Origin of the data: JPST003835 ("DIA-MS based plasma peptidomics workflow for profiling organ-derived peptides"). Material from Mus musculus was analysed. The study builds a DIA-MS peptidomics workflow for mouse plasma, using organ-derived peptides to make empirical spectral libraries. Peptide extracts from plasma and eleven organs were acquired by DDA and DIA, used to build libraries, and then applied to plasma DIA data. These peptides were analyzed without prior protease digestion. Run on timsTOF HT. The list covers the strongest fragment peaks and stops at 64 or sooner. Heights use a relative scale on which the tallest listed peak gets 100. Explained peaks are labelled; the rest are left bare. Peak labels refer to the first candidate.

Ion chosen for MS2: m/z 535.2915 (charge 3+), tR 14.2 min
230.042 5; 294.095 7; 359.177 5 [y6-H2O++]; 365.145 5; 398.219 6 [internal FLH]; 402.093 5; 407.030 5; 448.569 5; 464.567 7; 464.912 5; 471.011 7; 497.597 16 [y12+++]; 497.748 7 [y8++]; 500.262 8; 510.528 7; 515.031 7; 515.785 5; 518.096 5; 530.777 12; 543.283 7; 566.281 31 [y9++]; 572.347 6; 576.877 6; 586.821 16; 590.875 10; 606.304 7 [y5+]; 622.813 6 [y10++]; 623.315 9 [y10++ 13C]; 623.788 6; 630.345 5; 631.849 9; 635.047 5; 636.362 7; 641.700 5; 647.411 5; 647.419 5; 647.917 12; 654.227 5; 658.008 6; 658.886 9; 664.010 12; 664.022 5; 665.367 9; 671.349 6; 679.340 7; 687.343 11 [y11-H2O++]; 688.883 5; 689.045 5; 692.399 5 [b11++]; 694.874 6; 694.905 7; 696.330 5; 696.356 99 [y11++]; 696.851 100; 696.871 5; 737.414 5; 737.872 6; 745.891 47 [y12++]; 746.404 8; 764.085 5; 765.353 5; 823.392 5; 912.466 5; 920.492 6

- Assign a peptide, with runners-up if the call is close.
  IVFLHMKEKEKSD - confident